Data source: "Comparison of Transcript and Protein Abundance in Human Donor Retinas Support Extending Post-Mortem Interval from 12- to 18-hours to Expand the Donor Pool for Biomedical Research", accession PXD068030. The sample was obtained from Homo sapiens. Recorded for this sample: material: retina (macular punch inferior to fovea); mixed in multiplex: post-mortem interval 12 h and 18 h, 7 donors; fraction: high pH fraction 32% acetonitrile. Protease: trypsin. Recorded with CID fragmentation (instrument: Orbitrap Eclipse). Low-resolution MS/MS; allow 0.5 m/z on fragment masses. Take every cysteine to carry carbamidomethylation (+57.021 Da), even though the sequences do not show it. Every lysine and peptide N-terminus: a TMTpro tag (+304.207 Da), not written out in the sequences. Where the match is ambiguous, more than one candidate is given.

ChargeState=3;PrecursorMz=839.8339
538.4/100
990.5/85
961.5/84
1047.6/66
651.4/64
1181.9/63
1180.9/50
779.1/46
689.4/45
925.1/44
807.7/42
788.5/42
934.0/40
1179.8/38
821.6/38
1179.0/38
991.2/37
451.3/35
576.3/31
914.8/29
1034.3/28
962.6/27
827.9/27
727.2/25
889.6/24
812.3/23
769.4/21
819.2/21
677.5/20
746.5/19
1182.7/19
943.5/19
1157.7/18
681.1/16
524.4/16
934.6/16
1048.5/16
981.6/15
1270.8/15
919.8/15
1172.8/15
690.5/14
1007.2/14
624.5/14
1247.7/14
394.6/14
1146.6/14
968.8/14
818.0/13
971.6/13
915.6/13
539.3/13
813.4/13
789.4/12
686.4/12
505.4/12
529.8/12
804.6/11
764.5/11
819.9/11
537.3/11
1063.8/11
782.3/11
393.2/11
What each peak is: 451.3 is y1, 505.4 is b2, 524.4 is y7^2+, 538.4 is y2, 539.3 is y2 isotope, 576.3 is b3, 624.5 is y9^2+, 651.4 is y3, 677.5 is b11-H2O^2+, 681.1 is y10^2+, 686.4 is b11^2+, 689.4 is b4, 690.5 is b4 isotope, 746.5 is b5, 764.5 is b13^2+, 779.1 is y12^2+, 788.5 is y4, 789.4 is y4 isotope, 889.6 is y5, 925.1 is b16-H2O^2+, 934.0 is b16^2+, 943.5 is b7-H2O, 961.5 is b7, 962.6 is b7 isotope, 971.6 is y16^2+, 981.6 is b17-H2O^2+, 990.5 is y6, 1007.2 is y17^2+, 1034.3 is b18^2+, 1047.6 is y7, 1048.5 is y7 isotope, 1063.8 is y18^2+, 1146.6 is y8, 1157.7 is b9, 1247.7 is y9, 1270.8 is b10
Candidate sequences:
1. SIAIGSQPVLTVGTTHISK (99%)
Modifications: only the fixed ones
Elemental formula: C100[13C]14H195N25[15N]4O33
Error: -1.0 ppm
Matched intensity: 62%
Backbone bonds with an ion: 16 of 18
From protein: Endoplasmic reticulum lectin 1 (ERLEC1, Q96DZ1)
Protein's organism: Homo sapiens
Order not shown by the fragments: S6-Q7, P8-V9